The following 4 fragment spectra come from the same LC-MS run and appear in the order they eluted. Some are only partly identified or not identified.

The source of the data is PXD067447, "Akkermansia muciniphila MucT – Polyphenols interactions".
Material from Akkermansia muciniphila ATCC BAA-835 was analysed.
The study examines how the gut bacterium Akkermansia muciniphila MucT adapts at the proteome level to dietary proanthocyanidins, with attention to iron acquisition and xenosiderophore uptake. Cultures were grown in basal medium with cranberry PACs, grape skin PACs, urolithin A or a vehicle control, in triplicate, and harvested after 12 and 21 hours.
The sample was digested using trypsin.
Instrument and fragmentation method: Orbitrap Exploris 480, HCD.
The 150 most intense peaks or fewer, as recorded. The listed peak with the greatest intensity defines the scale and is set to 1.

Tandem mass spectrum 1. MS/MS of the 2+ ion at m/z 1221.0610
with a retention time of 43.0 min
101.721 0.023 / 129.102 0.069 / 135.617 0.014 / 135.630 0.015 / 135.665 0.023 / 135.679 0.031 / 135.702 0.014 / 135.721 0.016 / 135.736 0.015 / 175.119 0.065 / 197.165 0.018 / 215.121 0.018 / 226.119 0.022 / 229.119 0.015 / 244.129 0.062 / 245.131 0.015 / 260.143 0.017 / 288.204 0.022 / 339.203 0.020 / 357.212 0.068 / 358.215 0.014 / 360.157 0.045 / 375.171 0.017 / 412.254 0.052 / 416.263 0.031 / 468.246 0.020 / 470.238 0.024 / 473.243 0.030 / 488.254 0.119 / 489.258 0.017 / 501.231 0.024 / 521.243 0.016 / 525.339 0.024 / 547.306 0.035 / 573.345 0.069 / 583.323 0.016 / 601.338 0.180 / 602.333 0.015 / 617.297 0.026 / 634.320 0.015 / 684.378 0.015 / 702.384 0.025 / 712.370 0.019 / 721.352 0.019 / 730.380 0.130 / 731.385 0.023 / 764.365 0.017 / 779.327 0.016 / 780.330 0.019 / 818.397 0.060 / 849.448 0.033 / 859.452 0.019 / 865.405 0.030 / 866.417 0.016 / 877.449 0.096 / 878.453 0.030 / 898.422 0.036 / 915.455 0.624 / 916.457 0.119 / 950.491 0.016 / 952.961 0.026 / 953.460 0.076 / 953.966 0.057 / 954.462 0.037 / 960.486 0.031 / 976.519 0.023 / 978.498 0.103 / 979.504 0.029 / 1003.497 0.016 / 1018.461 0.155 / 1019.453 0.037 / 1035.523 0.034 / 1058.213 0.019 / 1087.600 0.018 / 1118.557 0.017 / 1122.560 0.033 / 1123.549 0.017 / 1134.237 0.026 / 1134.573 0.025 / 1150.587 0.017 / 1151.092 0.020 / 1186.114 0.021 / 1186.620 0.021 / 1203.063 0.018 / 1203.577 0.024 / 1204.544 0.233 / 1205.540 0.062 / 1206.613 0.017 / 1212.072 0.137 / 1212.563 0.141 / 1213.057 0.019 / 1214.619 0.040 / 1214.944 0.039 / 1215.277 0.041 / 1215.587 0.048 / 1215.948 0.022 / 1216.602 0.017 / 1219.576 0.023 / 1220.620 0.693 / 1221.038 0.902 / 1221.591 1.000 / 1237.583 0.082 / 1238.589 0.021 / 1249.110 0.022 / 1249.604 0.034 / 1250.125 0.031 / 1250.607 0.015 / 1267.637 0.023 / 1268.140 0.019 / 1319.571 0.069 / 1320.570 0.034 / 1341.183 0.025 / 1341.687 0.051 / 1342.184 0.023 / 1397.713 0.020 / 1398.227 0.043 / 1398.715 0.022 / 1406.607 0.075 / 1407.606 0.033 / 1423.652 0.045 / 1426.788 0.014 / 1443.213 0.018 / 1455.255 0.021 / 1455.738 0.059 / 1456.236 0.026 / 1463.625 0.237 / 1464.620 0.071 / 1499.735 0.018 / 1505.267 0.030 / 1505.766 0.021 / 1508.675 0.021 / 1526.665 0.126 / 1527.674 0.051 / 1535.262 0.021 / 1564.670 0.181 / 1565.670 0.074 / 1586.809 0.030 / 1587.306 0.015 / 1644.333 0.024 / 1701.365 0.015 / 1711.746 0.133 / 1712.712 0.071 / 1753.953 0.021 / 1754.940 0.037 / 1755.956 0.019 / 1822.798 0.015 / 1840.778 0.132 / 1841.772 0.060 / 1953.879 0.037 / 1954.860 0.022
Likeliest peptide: KDLMIEFTGSDWCPPC[+71.0371]MQLR, fairly high, 90%
Formula: C106H165N27O31S4
Precursor mass error: +1.1 ppm
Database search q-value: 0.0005
Protein's organism: Akkermansia muciniphila
Observed mass: 2440.107 Da
Residues the ladder does not order: K1-D2
Assignments: y1 (175.119), b2-H2O (226.119), int(DL) (229.119), b2 (244.129), int(LM) (245.131), y2 (288.204), b3-H2O (339.203), b3 (357.212), int(LMI) (358.215), int(DLM) (360.157), y3 (416.263), b4-H2O (470.238), int(DLMI) (473.243), b4 (488.254), b4 M+1 (489.258), int(MIEF) (521.243), y4 (547.306), a5 (573.345), b5-H2O (583.323), b5 (601.338), a6 (702.384), b6-H2O (712.370), y5 (721.352), b6 (730.380), b6 M+1 (731.385), y6 (818.397), b7-H2O (859.452), b7 (877.449), b7 M+1 (878.453), y7-NH3 (898.422), y7 (915.455), y7 M+1 (916.457), b8-H2O (960.486), b8 (978.498), b8 M+1 (979.504), y8 (1018.461), b9 (1035.523), b10 (1122.560), y9 (1204.544), y9 M+1 (1205.540), precursor-H2O 2+ (1212.072), b11 (1237.583), b11 M+1 (1238.589), y10 (1319.571), y10 M+1 (1320.570), y11 (1406.607), y11 M+1 (1407.606), b12 (1423.652), y12 (1463.625), y12 M+1 (1464.620), b13-H2O (1508.675), b13 (1526.665), b13 M+1 (1527.674), y13 (1564.670), y13 M+1 (1565.670), y14 (1711.746), y15-H2O (1822.798), y15 (1840.778), y15 M+1 (1841.772), y16 (1953.879)

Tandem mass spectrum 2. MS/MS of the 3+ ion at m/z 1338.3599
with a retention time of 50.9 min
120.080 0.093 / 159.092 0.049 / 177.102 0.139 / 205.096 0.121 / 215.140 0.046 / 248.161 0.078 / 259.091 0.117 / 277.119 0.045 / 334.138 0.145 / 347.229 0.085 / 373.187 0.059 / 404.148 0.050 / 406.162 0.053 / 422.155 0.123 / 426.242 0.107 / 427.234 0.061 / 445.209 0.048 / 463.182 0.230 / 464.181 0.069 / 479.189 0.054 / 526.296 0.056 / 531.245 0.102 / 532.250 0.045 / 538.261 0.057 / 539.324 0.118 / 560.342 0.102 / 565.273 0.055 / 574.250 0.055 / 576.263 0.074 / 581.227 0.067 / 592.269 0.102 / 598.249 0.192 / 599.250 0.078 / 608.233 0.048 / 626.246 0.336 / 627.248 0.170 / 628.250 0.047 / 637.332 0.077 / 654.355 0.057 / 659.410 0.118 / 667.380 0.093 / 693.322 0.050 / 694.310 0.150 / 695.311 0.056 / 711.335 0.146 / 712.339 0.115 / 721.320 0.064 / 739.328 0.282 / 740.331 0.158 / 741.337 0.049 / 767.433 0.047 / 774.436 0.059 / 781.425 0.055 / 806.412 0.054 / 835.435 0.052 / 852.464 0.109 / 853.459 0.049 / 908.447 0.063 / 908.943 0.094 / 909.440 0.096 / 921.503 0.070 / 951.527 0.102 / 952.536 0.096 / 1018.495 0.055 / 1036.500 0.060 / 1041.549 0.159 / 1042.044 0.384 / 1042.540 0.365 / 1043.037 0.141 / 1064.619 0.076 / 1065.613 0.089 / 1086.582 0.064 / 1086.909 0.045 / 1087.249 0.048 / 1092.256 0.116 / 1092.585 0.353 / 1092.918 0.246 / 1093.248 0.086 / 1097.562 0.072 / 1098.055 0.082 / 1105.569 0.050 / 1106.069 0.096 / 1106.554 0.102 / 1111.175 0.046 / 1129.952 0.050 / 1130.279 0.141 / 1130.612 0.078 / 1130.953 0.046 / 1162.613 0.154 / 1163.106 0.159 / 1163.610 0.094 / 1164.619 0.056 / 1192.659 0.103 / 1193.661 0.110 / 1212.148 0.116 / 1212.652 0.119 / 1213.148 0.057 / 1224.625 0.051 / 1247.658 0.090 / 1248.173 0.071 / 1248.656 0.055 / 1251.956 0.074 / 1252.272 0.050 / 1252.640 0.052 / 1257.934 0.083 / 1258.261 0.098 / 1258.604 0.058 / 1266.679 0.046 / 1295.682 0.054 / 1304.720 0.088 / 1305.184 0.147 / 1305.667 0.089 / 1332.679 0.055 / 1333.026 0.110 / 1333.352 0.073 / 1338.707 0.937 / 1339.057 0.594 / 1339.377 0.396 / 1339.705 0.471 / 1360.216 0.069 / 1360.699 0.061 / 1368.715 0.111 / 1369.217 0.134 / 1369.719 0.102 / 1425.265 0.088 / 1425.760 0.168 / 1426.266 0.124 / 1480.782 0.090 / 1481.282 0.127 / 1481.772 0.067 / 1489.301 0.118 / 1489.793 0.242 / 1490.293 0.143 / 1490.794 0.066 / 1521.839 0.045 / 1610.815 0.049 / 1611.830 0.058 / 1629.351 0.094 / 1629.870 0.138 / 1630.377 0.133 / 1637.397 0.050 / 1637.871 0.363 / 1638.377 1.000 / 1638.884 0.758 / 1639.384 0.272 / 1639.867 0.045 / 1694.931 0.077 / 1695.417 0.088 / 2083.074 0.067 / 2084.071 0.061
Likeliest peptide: GFEEYLPTVQLQNAVLQPFQVTNTMN[+0.9840]KFDVNVVTK, medium, 80%; GFEEYLPTVQLQNAVLQPFQVTN[+0.9840]TMNKFDVNVVTK, very low, 15%
Protein's organism: Akkermansia muciniphila
Observed mass: 4012.058 Da
Assignments (first sequence): immonium F (120.080), a2 (177.102), b2 (205.096), y4-NH3 2+ (215.140), y2 (248.161), b3 (334.138), y3 (347.229), int(QPF) (373.187), int(EEY-H2O) (404.148), int(FEE) (406.162), int(EEY) (422.155), int(LQNA) (427.234), b4 (463.182), b4 M+1 (464.181), int(PTVQL) (539.324), y5 (560.342), a5 (598.249), a5 M+1 (599.250), b5-H2O (608.233), b5 (626.246), b5 M+1 (627.248), b5 M+2 (628.250), y6 (659.410), int(PTVQLQ) (667.380), a6 (711.335), a6 M+1 (712.339), b6-H2O (721.320), b6 (739.328), b6 M+1 (740.331), b6 M+2 (741.337), y7 (774.436), y14 2+ (806.412), y8 (921.503), b9-H2O (1018.495), b9 (1036.500), y18 2+ (1042.044), y18 2+ M+1 (1042.540), y18 2+ M+2 (1043.037), y19-NH3 2+ (1097.562), y19-NH3 2+ M+1 (1098.055), y19 2+ (1106.069), y20 2+ (1162.613), y20 2+ M+1 (1163.106), y20 2+ M+2 (1163.610), y21 2+ (1212.148), y21 2+ M+1 (1212.652), y21 2+ M+2 (1213.148), y22 2+ (1247.658), y11 (1295.682), precursor-NH3 3+ (1332.679), y24-NH3 2+ (1360.216), y24 2+ (1368.715), y24 2+ M+1 (1369.217), y24 2+ M+2 (1369.719), y25 2+ (1425.265), y25 2+ M+1 (1425.760), y25 2+ M+2 (1426.266), y26-NH3 2+ (1480.782), y26-NH3 2+ M+1 (1481.282), y26-NH3 2+ M+2 (1481.772), y26 2+ (1489.301), y26 2+ M+1 (1489.793), y26 2+ M+2 (1490.293), y26 2+ M+3 (1490.794), y14 (1611.830), y29-NH3 2+ (1629.351), y29 2+ (1637.871), y29 2+ M+1 (1638.377), y29 2+ M+2 (1638.884), y29 2+ M+3 (1639.384), y18 (2083.074), y18 M+1 (2084.071)

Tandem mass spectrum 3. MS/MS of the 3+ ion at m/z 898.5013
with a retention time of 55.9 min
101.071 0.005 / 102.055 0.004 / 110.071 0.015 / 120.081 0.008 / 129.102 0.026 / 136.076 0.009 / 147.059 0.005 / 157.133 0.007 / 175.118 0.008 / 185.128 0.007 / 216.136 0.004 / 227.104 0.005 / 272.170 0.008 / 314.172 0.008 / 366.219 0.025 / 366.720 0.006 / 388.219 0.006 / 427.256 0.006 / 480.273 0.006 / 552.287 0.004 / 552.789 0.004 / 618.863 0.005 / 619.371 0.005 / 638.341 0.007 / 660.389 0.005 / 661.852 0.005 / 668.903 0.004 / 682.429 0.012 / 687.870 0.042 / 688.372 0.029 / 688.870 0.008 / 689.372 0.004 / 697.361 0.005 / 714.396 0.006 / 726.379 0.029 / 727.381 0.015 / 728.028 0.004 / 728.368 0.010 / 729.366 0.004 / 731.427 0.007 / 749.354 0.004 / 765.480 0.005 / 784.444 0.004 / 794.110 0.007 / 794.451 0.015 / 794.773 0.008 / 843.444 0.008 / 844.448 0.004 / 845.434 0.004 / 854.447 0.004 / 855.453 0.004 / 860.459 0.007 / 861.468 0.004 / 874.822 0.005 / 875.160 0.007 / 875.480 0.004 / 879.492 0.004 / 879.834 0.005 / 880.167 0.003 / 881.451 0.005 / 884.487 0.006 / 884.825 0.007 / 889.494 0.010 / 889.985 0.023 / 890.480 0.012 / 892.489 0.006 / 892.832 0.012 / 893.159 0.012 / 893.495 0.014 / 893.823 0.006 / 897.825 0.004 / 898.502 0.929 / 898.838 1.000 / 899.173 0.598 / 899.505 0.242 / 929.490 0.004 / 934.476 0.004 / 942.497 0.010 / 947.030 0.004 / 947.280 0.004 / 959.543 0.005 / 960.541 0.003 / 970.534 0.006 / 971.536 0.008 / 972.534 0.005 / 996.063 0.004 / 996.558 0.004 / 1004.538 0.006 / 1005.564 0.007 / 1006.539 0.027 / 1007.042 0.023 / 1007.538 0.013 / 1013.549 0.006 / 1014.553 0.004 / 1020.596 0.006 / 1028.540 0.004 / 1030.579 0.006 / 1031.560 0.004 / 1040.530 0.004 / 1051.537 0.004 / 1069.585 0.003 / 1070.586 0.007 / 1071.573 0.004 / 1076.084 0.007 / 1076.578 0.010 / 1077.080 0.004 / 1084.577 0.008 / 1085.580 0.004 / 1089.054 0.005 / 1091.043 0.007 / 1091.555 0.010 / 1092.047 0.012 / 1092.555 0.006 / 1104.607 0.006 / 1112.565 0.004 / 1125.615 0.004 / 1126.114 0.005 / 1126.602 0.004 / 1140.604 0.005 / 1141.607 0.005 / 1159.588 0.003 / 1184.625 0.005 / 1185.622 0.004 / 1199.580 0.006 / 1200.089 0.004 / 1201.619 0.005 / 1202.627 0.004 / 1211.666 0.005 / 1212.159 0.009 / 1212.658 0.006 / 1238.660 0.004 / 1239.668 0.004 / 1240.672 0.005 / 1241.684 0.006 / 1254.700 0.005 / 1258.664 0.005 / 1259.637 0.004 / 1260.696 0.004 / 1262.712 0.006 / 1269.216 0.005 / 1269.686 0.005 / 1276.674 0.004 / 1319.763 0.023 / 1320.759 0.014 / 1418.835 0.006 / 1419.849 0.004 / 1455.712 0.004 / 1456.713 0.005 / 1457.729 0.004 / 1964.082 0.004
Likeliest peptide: AIELVRPGALLADVC[+71.0371]AAVEGFVRPR, medium, 75%
Observed mass: 2692.482 Da
Assignments: immonium E (102.055), immonium F (120.081), a2 (157.133), y1 (175.118), b2 (185.128), y2 (272.170), b3 (314.172), y6 2+ (366.219), y6 2+ M+1 (366.720), b4 (427.256), y8 2+ (480.273), y11 2+ (638.341), b13 2+ (660.389), b6 (682.429), y12 2+ (687.870), y12 2+ M+1 (688.372), y12 2+ M+2 (688.870), y12 2+ M+3 (689.372), y6-NH3 (714.396), y6 (731.427), y22 3+ (794.110), y22 3+ M+1 (794.451), y7-NH3 (843.444), y7-NH3 M+1 (844.448), y7 (860.459), y7 M+1 (861.468), y24 3+ (874.822), y24 3+ M+1 (875.160), precursor-H2O 3+ (892.489), precursor-NH3 3+ (892.832), precursor-NH3 3+ M+1 (893.159), precursor-NH3 3+ M+2 (893.495), precursor-NH3 3+ M+3 (893.823), precursor 3+ (898.502), precursor 3+ M+1 (898.838), precursor 3+ M+2 (899.173), precursor 3+ M+3 (899.505), y17 2+ (929.490), y8 (959.543), y8 M+1 (960.541), y19 2+ (1006.539), y19 2+ M+1 (1007.042), y19 2+ M+2 (1007.538), y9-NH3 (1013.549), y9-NH3 M+1 (1014.553), y9 (1030.579), y20-NH3 2+ (1076.084), y20-NH3 2+ M+1 (1076.578), y20-NH3 2+ M+2 (1077.080), y20 2+ (1084.577), y21-NH3 2+ (1125.615), y21-NH3 2+ M+1 (1126.114), b23 2+ (1211.666), b23 2+ M+1 (1212.159), b23 2+ M+2 (1212.658), b13 (1319.763), b13 M+1 (1320.759), b14 (1418.835), b14 M+1 (1419.849)

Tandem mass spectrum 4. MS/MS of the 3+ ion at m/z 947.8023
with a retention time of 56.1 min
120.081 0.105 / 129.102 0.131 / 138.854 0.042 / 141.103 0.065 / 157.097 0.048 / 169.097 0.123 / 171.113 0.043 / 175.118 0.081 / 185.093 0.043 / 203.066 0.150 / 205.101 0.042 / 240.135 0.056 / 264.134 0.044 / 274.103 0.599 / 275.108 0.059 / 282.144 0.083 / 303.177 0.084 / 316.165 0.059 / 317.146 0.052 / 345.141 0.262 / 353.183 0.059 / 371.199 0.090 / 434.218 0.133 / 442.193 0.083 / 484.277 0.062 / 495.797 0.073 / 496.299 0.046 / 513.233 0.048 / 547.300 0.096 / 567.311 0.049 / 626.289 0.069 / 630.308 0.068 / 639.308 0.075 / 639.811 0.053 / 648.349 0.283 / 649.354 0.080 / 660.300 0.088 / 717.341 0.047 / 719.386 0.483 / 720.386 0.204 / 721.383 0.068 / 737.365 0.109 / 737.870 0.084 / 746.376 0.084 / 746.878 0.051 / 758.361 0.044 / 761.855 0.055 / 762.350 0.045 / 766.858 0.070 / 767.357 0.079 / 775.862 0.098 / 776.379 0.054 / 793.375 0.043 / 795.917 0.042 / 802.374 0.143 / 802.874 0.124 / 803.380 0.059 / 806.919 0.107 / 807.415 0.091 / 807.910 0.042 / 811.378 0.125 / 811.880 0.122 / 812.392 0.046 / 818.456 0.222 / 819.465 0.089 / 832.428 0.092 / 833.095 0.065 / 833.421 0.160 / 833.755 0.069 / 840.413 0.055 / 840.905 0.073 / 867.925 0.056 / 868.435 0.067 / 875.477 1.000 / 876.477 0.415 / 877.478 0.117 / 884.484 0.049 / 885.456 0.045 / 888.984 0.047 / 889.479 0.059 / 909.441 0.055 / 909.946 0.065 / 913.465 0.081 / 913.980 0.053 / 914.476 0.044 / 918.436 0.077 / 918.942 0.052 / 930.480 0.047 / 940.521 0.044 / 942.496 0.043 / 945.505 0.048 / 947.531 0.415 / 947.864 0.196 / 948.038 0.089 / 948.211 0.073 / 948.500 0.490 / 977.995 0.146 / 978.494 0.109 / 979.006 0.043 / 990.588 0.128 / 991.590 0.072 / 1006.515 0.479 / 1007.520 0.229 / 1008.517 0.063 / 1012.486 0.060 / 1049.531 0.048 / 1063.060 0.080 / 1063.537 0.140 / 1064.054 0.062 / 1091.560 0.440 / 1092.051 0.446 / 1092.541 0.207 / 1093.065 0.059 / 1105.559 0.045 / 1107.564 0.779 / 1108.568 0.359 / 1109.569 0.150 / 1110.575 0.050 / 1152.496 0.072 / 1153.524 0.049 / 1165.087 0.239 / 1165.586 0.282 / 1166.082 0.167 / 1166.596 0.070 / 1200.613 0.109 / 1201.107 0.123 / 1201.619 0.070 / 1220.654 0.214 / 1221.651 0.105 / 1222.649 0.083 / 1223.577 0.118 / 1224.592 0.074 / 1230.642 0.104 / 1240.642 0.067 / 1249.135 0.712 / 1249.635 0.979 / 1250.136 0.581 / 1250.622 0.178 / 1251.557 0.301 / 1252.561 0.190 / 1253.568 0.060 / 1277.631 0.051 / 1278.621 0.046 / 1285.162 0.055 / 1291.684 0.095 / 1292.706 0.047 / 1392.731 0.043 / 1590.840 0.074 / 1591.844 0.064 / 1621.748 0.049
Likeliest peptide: SDAAPAFGGIENVPTTAITMGVATIMGAR plus a sodium ion in place of a proton (+21.982 Da), site not determined, fairly high, 90%
Protein's organism: Akkermansia muciniphila
Observed mass: 2840.385 Da
Assignments: immonium F (120.081), int(GV-CO) (129.102), int(AP-CO) (141.103), int(GV) (157.097), int(AP) (169.097), int(GI) (171.113), y1 (175.118), b2 (203.066), int(AAP) (240.135), b3 (274.103), b3 M+1 (275.108), y3 (303.177), y6-NH3 2+ (316.165), a4 (317.146), b4 (345.141), y4 (434.218), b5 (442.193), int(PTTAI) (484.277), b6 (513.233), y5 (547.300), y6 (648.349), y6 M+1 (649.354), b7 (660.300), y7 (719.386), y7 M+1 (720.386), y7 M+2 (721.383), y16 2+ (795.917), y8 (818.456), y8 M+1 (819.465), y9 (875.477), y9 M+1 (876.477), y9 M+2 (877.478), y19 2+ (977.995), y19 2+ M+1 (978.494), y10 (1006.515), y10 M+1 (1007.520), y10 M+2 (1008.517), y22 2+ (1091.560), y11 (1107.564), y11 M+1 (1108.568), y11 M+2 (1109.569), y11 M+3 (1110.575), b12 (1152.496), y23 2+ (1165.087), y23 2+ M+1 (1165.586), y23 2+ M+2 (1166.082), y24 2+ (1200.613), y24 2+ M+1 (1201.107), y24 2+ M+2 (1201.619), y12 (1220.654), y12 M+1 (1221.651), y12 M+2 (1222.649), y25 2+ (1249.135), y25 2+ M+1 (1249.635), y25 2+ M+2 (1250.136), b13 (1251.557), b13 M+1 (1252.561), b13 M+2 (1253.568), y13 (1291.684), y14 (1392.731), y16 (1590.840), y16 M+1 (1591.844), b17 (1621.748)